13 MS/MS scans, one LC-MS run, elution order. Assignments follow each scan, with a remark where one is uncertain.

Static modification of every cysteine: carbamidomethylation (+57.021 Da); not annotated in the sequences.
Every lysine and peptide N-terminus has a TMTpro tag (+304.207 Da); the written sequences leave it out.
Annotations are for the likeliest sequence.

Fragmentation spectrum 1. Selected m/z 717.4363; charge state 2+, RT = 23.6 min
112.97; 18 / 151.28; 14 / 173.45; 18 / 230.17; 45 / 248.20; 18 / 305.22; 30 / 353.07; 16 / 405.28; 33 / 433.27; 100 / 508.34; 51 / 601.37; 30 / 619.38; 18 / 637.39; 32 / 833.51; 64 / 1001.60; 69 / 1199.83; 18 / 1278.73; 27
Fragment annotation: 508.34 (y2) | 833.51 (y5) | 1001.60 (y7) | 433.27 (b1) | 601.37 (b3) | 405.28 (a1) | 305.22 (cleaved tag)
What it could be:
#1 QPAPEVGK (80%)
#2 something unlisted (20%)

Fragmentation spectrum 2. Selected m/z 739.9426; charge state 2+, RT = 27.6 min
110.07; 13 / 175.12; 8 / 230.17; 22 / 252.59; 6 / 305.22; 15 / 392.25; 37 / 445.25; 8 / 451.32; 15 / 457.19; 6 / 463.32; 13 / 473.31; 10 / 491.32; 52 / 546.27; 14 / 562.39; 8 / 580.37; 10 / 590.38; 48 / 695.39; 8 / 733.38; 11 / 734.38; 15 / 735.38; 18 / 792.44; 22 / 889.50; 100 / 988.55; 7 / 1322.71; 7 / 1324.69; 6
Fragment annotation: 451.32 (y1) | 580.37 (y2) | 695.39 (y3) | 792.44 (y4) | 889.50 (y5) | 445.25 (y5(2+)) | 392.25 (b1) | 491.32 (b2) | 590.38 (b3) | 473.31 (b2-H2O) | 463.32 (a2) | 562.39 (a3) | 305.22 (cleaved tag)
What it could be:
#1 SVVPPDEK (99%)

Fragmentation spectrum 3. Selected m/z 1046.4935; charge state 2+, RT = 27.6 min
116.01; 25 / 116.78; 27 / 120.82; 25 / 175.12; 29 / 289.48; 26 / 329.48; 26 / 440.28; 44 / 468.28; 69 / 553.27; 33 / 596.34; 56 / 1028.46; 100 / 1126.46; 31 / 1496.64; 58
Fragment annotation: 175.12 (y1) | 553.27 (y5) | 1028.46 (y9) | 1496.64 (y13) | 468.28 (b1) | 596.34 (b2) | 1126.46 (y10-NH3) | 440.28 (a1)
What it could be:
#1 YQPQQDMSQEGYGTR (90%)

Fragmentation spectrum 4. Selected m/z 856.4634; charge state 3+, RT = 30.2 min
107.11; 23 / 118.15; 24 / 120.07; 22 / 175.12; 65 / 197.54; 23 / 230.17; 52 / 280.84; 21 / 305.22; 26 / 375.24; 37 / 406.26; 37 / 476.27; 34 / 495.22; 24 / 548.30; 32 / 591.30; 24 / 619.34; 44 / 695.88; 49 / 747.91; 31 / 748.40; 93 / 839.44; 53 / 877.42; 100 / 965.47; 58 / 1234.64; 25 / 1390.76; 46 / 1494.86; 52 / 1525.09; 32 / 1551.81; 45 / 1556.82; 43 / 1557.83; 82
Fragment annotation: 175.12 (y1) | 375.24 (y3) | 965.47 (y8) | 747.91 (y10(2+)) | 548.30 (b3) | 619.34 (b4) | 877.42 (b6) | 305.22 (cleaved tag)
What it could be:
#1 GGEAEEPVPKPYSQDLSR (90%)

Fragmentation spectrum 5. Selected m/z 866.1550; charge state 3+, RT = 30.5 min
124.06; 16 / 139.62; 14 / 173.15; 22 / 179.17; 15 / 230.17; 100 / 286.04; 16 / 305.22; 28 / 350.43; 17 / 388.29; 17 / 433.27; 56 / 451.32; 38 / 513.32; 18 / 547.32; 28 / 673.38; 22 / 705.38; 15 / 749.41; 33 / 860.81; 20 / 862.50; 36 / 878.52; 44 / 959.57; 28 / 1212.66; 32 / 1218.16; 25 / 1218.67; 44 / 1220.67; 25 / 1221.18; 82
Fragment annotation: 451.32 (y1) | 878.52 (y5) | 433.27 (b1) | 547.32 (b2) | 749.41 (b4) | 862.50 (b5) | 305.22 (cleaved tag)
What it could be:
#1 QNTTLGATQLTERPACVK (90%)

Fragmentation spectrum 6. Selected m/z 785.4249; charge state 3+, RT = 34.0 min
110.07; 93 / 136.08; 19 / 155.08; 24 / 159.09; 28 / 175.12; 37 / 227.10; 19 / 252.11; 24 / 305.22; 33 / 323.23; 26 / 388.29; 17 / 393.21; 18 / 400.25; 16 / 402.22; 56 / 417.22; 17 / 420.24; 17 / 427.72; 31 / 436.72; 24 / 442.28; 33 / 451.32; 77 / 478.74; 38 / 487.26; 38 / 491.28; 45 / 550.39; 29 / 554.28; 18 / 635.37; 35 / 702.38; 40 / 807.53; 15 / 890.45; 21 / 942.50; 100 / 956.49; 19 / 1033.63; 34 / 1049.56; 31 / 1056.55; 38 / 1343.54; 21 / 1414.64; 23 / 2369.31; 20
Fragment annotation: 451.32 (y1) | 550.39 (y2) | 807.53 (y5) | 1033.63 (y7) | 420.24 (b1) | 491.28 (b2) | 702.38 (b4) | 890.45 (b6) | 305.22 (cleaved tag)
What it could be:
#1 DAPNTSTCAVPEGSLVK (99%)

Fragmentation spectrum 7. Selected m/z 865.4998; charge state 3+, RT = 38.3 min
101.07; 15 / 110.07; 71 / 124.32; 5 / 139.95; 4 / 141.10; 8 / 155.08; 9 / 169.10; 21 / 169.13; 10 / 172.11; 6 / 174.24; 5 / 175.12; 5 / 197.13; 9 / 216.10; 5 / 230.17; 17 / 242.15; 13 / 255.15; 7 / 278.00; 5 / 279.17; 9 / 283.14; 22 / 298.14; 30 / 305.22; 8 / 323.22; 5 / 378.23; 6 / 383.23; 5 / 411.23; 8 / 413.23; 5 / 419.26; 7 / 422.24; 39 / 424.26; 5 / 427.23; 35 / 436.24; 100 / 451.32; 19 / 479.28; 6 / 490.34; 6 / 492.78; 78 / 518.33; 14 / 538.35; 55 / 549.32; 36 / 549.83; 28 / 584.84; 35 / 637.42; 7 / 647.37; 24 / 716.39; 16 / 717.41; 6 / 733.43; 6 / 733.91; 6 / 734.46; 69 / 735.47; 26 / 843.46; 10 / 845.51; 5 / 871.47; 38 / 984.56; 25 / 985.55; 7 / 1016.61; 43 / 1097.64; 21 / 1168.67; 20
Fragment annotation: 451.32 (y1) | 538.35 (y2) | 637.42 (y3) | 1016.61 (y7) | 419.26 (b1) | 518.33 (b2) | 647.37 (b3) | 871.47 (b5) | 436.24 (b5(2+)) | 984.56 (b6) | 492.78 (b6(2+)) | 1097.64 (b7) | 549.32 (b7(2+)) | 1168.67 (b8) | 584.84 (b8(2+)) | 845.51 (y5-NH3) | 716.39 (b4-H2O) | 427.23 (b5-H2O(2+)) | 490.34 (a2) | 141.10 (internal AP-CO) | 155.08 (internal PG) | 169.10 (internal AP) | 169.13 (internal PV-CO) | 197.13 (internal PV) | 283.14 (internal PGQ) | 298.14 (internal PAE) | 101.07 (imm. Q) | 110.07 (imm. H) | 305.22 (cleaved tag)
What it could be:
#1 NVESHLLAPAEIPGQPVSK (99%)

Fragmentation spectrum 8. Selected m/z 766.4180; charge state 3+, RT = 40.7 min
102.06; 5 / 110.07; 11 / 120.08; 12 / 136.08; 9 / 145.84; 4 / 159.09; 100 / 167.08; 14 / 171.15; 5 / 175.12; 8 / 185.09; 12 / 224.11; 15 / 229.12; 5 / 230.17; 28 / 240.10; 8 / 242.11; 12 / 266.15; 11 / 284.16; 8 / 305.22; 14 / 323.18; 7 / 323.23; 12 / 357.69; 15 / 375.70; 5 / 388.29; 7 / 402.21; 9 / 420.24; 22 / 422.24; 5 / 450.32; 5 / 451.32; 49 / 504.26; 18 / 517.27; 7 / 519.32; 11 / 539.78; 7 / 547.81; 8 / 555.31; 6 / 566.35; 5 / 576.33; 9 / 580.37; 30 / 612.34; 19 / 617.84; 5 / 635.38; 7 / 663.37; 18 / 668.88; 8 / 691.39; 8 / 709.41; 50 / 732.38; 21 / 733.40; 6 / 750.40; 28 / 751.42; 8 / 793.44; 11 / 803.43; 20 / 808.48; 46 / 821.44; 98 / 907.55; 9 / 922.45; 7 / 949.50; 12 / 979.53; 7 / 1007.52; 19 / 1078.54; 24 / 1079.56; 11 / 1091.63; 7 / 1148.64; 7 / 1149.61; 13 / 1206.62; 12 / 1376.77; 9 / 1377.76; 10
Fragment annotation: 451.32 (y1) | 580.37 (y2) | 709.41 (y3) | 808.48 (y4) | 907.55 (y5) | 1091.63 (y7) | 420.24 (b1) | 519.32 (b2) | 576.33 (b3) | 663.37 (b4) | 750.40 (b5) | 821.44 (b6) | 1007.52 (b7) | 1078.54 (b8) | 1206.62 (b10) | 691.39 (y3-H2O) | 732.38 (b5-H2O) | 803.43 (b6-H2O) | 793.44 (a6) | 167.08 (internal PS-H2O) | 185.09 (internal PS) | 224.11 (internal GPS-H2O) | 229.12 (internal VE) | 242.11 (internal GPS) | 266.15 (internal PSV-H2O) | 284.16 (internal PSV) | 102.06 (imm. E) | 159.09 (imm. W) | 305.22 (cleaved tag)
What it could be:
#1 DVGSSAWAAGPSVVEEK (99%)

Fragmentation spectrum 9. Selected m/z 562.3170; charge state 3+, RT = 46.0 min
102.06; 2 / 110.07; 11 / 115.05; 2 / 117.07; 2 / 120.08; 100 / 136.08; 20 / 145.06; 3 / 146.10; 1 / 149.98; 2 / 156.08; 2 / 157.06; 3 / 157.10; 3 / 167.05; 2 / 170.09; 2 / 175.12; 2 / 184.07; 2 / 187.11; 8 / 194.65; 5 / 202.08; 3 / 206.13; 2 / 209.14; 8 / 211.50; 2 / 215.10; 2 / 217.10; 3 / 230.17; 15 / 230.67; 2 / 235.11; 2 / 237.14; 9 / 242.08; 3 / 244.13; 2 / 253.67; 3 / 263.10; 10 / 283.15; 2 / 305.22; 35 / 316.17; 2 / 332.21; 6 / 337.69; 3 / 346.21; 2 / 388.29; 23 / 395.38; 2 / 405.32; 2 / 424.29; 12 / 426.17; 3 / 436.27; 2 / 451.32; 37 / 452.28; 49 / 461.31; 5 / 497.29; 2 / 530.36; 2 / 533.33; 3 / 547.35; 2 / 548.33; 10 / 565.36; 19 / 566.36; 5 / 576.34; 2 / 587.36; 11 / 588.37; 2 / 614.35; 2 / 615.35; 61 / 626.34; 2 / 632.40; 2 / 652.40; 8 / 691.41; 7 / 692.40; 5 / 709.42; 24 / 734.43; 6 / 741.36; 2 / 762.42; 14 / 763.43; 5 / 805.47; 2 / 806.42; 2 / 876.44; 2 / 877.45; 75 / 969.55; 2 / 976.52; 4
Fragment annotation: 451.32 (y1) | 565.36 (y2) | 652.40 (y3) | 709.42 (y4) | 452.28 (b1) | 615.35 (b2) | 762.42 (b3) | 877.45 (b4) | 976.52 (b5) | 548.33 (y2-NH3) | 691.41 (y4-H2O) | 346.21 (y4-H2O(2+)) | 424.29 (a1) | 587.36 (a2) | 734.43 (a3) | 117.07 (internal GS-CO) | 145.06 (internal GS) | 157.10 (internal VG) | 184.07 (internal SN-H2O) | 187.11 (internal DV-CO) | 202.08 (internal SN) | 215.10 (internal DV) | 235.11 (internal FD-CO) | 244.13 (internal VGS) | 263.10 (internal FD) | 426.17 (internal YFD) | 120.08 (imm. F) | 136.08 (imm. Y) | 305.22 (cleaved tag)
What it could be:
#1 FYFDVGSNK (90%)

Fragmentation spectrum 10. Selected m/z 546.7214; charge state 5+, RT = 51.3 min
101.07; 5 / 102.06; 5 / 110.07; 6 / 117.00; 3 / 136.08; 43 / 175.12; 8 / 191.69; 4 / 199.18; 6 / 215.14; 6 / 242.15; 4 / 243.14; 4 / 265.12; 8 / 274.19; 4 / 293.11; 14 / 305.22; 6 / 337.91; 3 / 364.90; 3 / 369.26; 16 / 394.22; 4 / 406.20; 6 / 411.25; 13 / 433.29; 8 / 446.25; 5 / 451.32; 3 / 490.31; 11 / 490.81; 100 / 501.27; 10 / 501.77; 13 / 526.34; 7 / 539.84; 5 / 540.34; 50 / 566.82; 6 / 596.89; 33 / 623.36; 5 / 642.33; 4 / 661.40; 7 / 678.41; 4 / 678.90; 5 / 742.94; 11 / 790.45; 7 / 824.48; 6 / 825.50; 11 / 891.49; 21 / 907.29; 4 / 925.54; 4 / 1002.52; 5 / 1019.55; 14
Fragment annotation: 175.12 (y1) | 274.19 (y2) | 411.25 (y3) | 661.40 (y5) | 790.45 (y6) | 891.49 (y7) | 446.25 (y7(2+)) | 1019.55 (y8) | 566.82 (y9(2+)) | 623.36 (y10(2+)) | 369.26 (b1(2+)) | 433.29 (b2(2+)) | 490.81 (b3(2+)) | 540.34 (b4(2+)) | 596.89 (b5(2+)) | 678.41 (b6(2+)) | 742.94 (b7(2+)) | 394.22 (y3-NH3) | 1002.52 (y8-NH3) | 501.27 (y8-H2O(2+)) | 501.77 (y8-NH3(2+)) | 215.14 (internal EL-CO) | 242.15 (internal IQ) | 243.14 (internal EL) | 265.12 (internal YE-CO) | 293.11 (internal YE) | 406.20 (internal IYE) | 101.07 (imm. Q) | 102.06 (imm. E) | 110.07 (imm. H) | 136.08 (imm. Y) | 305.22 (cleaved tag)
What it could be:
#1 KQDVIYELIQTELHHVR (99%)

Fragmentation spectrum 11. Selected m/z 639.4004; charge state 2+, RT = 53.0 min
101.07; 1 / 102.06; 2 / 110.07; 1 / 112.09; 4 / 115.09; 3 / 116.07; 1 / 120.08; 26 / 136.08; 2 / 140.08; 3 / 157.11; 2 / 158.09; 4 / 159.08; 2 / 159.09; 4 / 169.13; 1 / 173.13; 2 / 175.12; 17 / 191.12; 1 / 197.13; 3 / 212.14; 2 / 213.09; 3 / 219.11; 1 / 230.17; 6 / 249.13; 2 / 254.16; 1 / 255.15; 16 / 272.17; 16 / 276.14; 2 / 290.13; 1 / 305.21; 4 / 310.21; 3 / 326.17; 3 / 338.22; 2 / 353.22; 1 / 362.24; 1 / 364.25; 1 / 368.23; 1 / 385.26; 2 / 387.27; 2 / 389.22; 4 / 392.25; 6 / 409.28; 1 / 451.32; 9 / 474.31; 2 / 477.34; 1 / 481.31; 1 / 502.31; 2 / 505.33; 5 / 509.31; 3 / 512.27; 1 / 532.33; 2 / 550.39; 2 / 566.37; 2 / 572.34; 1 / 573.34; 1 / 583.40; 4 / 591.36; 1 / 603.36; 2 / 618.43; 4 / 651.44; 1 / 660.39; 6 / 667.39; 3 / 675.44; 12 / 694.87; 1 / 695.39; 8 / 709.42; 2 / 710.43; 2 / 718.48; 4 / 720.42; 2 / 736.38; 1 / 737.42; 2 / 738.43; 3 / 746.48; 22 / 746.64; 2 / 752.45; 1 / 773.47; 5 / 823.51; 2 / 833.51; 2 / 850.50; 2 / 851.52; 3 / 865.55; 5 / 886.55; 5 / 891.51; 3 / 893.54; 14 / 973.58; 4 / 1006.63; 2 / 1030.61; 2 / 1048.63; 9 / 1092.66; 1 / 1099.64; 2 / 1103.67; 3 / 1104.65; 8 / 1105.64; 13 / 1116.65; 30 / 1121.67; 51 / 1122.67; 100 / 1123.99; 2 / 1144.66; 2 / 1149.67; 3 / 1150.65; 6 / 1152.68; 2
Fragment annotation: 175.12 (y1) | 272.17 (y2) | 385.26 (y3) | 532.33 (y4) | 603.36 (y5) | 660.39 (y6) | 773.47 (y7) | 886.55 (y8) | 392.25 (b1) | 505.33 (b2) | 675.44 (b4) | 746.48 (b5) | 893.54 (b6) | 1006.63 (b7) | 157.11 (y1-H2O) | 158.09 (y1-NH3) | 254.16 (y2-H2O) | 255.15 (y2-NH3) | 368.23 (y3-NH3) | 364.25 (a1) | 477.34 (a2) | 718.48 (a5) | 865.55 (a6) | 276.14 (internal GAF) | 389.22 (internal LGAF) | 112.09 (imm. R-NH3) | 120.08 (imm. F) | 305.21 (cleaved tag)
What it could be:
#1 SLLGAFIPR (99%)

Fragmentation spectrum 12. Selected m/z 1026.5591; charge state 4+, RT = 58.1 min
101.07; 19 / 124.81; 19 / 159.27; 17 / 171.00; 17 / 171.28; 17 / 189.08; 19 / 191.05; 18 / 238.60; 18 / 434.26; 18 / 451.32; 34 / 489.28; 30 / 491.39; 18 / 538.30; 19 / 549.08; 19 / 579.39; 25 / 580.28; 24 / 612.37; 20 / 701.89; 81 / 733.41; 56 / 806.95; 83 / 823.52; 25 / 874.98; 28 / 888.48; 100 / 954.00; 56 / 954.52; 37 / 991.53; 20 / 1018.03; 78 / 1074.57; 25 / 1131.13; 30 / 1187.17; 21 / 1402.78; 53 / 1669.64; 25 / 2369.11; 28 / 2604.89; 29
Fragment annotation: 451.32 (y1) | 579.39 (y2) | 823.52 (y4) | 1402.78 (y9) | 701.89 (y9(2+)) | 434.26 (b1) | 733.41 (b7(2+)) | 806.95 (b8(2+)) | 888.48 (b9(2+)) | 954.00 (b10(2+)) | 1018.03 (b11(2+)) | 1074.57 (b12(2+)) | 1131.13 (b13(2+)) | 580.28 (internal PPEQQ) | 101.07 (imm. Q)
What it could be:
#1 EVQKENEFYMQLLQQALPPEQQMLQK (90%)

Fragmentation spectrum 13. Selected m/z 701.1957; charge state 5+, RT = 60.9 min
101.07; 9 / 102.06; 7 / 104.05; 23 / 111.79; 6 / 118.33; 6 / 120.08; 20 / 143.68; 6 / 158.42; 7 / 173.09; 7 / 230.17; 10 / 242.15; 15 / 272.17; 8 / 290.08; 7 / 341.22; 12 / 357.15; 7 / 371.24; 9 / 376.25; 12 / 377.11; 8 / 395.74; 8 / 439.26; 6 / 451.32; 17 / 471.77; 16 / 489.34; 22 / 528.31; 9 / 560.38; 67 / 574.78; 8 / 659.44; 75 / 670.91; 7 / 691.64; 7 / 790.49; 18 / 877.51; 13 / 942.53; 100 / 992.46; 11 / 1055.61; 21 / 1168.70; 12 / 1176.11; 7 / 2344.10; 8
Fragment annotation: 272.17 (y2) | 371.24 (y3) | 942.53 (y8) | 471.77 (y8(2+)) | 1055.61 (y9) | 528.31 (y9(2+)) | 1168.70 (y10) | 376.25 (b1) | 489.34 (b2) | 560.38 (b3) | 659.44 (b4) | 790.49 (b5) | 877.51 (b6) | 173.09 (internal TA) | 242.15 (internal LQ) | 290.08 (internal CE) | 341.22 (internal VLQ) | 377.11 (internal SCE) | 101.07 (imm. Q) | 102.06 (imm. E) | 104.05 (imm. M)
What it could be:
#1 ALAVMSCEVLQVLQLSDTAIIPISHHVPR (90%)

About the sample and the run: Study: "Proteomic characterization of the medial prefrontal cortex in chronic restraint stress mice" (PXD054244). The analysed material came from Mus musculus. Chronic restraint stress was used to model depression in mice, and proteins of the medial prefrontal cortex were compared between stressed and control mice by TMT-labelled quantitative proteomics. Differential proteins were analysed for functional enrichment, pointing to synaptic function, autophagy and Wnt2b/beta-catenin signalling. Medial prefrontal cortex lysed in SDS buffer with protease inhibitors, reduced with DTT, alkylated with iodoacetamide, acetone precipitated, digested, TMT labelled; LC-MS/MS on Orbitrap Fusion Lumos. Sample details: material: medial prefrontal cortex. Proteins were cut into peptides with trypsin. Source instrument: Orbitrap Fusion Lumos.